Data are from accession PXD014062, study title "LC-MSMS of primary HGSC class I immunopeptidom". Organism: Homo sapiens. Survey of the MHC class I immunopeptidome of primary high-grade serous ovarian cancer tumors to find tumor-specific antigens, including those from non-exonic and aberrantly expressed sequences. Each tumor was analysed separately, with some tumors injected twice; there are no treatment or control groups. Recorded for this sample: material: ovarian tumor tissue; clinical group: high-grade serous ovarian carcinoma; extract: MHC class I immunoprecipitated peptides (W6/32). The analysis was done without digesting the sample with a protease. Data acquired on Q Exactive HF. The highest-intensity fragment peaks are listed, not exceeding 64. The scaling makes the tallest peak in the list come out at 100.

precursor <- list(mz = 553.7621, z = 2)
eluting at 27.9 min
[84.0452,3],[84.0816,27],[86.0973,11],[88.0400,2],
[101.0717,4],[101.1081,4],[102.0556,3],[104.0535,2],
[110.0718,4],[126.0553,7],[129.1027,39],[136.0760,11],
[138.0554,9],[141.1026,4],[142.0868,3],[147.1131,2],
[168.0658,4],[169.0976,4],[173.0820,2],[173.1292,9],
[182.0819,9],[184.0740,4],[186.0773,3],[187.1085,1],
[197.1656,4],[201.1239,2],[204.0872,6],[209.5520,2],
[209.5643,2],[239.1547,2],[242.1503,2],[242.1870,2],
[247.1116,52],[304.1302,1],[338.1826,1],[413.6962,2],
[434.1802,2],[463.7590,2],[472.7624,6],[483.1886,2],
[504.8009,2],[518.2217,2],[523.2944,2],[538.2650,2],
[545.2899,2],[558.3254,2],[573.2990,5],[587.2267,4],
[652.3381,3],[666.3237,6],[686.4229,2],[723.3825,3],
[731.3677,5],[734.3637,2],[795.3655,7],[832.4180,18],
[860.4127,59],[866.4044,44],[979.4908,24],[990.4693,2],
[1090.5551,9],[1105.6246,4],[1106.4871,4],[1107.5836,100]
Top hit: TVRTDTGEPM, highly likely, 90%
Modified residues: none
Calculated mass: 1105.5074 Da
Mass error: +2.1 ppm
Matched intensity: 28%
From protein: Heat shock protein HSP 90-alpha (HSP90AA1, P07900)
Residues: 171-180
Precursor neutral mass: 1105.510 Da
Residues whose order the peaks leave open: T1-V2, R3-D5, T6-G7, P9-M10
Assigned peaks:
860.4127  b8
247.1116  y2
832.4180  a8
173.1292  a2
573.2990  b5
731.3677  b7
102.0556  immonium E
84.0452  immonium E-H2O
201.1239  b2
104.0535  immonium M
88.0400  immonium D
Probable second peptide in the scan: KLAEQAERY [z=2] - y1 182.0819, b2 242.1870, y2 338.1826, y4 538.2650, y5 666.3237, y6 795.3655, y7 866.4044, y8 979.4908